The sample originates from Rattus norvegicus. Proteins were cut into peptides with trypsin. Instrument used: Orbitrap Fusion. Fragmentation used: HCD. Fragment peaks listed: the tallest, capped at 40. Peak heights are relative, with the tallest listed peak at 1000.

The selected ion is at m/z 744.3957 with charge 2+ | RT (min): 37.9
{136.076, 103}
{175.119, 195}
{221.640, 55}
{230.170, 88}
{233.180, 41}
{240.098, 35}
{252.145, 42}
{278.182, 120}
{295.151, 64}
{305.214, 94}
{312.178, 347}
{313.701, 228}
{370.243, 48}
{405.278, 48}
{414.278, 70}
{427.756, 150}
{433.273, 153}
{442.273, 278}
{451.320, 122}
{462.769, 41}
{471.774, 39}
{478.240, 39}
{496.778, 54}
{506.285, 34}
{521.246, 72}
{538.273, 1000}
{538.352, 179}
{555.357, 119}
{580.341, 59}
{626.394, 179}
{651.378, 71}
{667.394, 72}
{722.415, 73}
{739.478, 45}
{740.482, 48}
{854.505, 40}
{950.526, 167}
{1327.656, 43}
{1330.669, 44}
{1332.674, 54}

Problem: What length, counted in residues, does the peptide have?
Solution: It has 10 residues.

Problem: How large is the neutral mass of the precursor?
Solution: First m/z − 1.00728, then × 2: 1486.777 Da.

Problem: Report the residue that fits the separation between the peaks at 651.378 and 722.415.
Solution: The match is alanine (A): gap 71.037, residue mass 71.037.

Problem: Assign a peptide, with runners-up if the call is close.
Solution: [TMTpro]-QFAALDPEHR (prob. 0.90)

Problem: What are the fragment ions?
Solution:
* 175.119 = y1
* 312.178 = y2
* 538.273 = y4
* 433.273 = b1
* 580.341 = b2
* 651.378 = b3
* 722.415 = b4
* 950.526 = b6
* 295.151 = y2-NH3
* 521.246 = y4-NH3
* 405.278 = a1
* 305.214 = tag ion
Apparently also in the isolation window: [TMTpro]-HLAIDSSNYEQESK[TMTpro] (3+), giving y1 451.320, y2 538.352, b2 555.357, b3 626.394, y3 667.394, b4 739.478, b5 854.505